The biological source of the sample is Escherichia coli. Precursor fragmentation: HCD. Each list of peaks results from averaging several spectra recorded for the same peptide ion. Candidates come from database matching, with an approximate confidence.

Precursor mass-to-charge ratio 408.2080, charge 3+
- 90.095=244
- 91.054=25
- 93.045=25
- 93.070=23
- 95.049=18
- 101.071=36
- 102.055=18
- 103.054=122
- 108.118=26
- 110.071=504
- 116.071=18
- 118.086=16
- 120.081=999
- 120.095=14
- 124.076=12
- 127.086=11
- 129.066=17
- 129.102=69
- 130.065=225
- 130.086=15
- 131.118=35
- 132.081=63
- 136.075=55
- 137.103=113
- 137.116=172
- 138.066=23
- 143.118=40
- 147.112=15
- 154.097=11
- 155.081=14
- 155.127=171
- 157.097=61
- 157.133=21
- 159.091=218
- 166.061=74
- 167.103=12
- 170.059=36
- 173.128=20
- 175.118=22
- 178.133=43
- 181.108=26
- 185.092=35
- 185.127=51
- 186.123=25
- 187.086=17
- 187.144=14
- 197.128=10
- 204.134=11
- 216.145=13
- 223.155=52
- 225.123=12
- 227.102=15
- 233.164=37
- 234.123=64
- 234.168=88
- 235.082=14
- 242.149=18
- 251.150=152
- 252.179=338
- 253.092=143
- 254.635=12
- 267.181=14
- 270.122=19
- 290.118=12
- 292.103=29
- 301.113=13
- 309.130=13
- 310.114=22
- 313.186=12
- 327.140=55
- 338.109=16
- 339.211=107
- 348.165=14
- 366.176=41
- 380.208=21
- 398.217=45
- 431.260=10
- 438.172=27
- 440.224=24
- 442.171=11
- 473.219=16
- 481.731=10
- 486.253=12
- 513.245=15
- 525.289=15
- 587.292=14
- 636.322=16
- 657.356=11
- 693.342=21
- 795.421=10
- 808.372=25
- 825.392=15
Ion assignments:
155.127 y1
252.179 y2
339.211 y3
525.289 y4
825.392 y7
481.731 y8(2+)
398.217 b3
513.245 b4
137.116 y1-H2O
234.168 y2-H2O
254.635 y4-NH3(2+)
636.322 y5-NH3
693.342 y6-NH3
808.372 y7-NH3
473.219 y8-NH3(2+)
380.208 b3-H2O
233.164 a2
157.097 SP-CO internal
185.092 SP internal
223.155 LH-CO internal
251.150 LH internal
253.092 HD internal
301.113 DGQ internal
310.114 HDG internal
366.176 LHD internal
438.172 HDGQ internal
101.071 Q immonium
110.071 H immonium
120.081 F immonium
159.091 W immonium
Possible identities: {"FLHDGQWSPK[Label:13C(6)15N(2)]": "very high"}
PTMs: a heavy SILAC label on K10
Formula: C51[13C]6H79N13[15N]2O15
Calculated mass: 1221.6022 Da
Cleavages seen: 7 of 9
Organism: Escherichia coli
Residues whose order the peaks leave open: F1-L2, G5-Q6